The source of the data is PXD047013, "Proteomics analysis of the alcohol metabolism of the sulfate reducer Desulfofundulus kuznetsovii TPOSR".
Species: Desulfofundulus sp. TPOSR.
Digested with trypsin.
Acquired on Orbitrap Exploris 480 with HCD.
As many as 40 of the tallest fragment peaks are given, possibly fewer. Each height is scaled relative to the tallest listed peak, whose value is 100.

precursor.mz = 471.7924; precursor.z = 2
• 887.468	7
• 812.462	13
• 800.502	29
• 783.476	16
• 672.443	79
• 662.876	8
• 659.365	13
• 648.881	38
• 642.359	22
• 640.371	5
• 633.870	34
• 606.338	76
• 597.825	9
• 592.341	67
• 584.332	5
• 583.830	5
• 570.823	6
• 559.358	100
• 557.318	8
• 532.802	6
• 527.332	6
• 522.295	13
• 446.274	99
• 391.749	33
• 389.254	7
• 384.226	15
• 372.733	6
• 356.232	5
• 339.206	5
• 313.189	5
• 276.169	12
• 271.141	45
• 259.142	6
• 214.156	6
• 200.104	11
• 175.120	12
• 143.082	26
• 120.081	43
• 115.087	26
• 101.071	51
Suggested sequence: AAQLLGITR
Certainty: almost certain
Close rivals: n/a
Modifications: none
Molecular formula: C41H75N13O12
Monoisotopic mass: 941.5658 Da
Mass error: +4.7 ppm
Matched intensity: 59%
Cleavages seen: 7 of 8
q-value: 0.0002
Annotation: immonium Q (101.071), a2 (115.087), b2 (143.082), y1 (175.120), int AQ (200.104), y2-17 (259.142), b3 (271.141), y2 (276.169), int AQL (313.189), a4 (356.232), b4 (384.226), y3 (389.254), y7-18^2+ (391.749), y4 (446.274), y5 (559.358), y6 (672.443), y7-17 (783.476), y7 (800.502)